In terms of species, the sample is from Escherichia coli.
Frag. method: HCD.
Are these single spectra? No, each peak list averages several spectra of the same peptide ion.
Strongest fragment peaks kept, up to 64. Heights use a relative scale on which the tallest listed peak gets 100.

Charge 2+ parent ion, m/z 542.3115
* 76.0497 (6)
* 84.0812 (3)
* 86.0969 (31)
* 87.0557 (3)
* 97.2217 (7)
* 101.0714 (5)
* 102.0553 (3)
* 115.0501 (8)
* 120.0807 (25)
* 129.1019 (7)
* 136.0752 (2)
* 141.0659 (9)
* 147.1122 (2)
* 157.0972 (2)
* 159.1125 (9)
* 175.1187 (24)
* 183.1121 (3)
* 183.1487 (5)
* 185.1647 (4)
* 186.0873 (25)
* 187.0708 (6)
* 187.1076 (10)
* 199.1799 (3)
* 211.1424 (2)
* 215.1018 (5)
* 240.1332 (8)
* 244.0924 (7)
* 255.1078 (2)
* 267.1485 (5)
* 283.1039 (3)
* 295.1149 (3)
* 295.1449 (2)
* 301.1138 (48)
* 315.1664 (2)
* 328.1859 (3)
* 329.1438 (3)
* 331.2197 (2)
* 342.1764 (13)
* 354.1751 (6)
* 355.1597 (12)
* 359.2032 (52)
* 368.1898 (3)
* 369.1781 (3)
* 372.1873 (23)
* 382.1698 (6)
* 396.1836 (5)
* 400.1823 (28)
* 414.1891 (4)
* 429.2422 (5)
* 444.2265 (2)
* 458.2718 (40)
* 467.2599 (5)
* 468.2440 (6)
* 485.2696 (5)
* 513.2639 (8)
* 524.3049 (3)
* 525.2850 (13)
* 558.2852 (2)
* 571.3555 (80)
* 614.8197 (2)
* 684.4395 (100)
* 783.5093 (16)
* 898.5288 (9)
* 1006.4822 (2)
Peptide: GGADVILVPSR
Estimated confidence: confident
Lower-ranked matches: n/a
Backbone bonds with an ion: 8 of 10
Assignments:
  175.1187 y(1) +R
  359.2032 y(3) +PS
  458.2718 y(4) +V
  571.3555 y(5) +L
  684.4395 y(6) +I
  783.5093 y(7) +V
  898.5288 y(8) +D
  115.0501 b(2) +GG
  186.0873 b(3) +A
  301.1138 b(4) +D
  400.1823 b(5) +V
  513.2639 b(6) +I
  342.1764 y(3)-17
  283.1039 b(4)-18
  382.1698 b(5)-18
  87.0557 a(2)
  372.1873 a(5)
  485.2696 a(6)
  187.0708 AD internal
  187.1076 DV-28 internal
  215.1018 DV internal
  244.0924 GAD internal
  328.1859 DVI internal
  86.0969 L/I immonium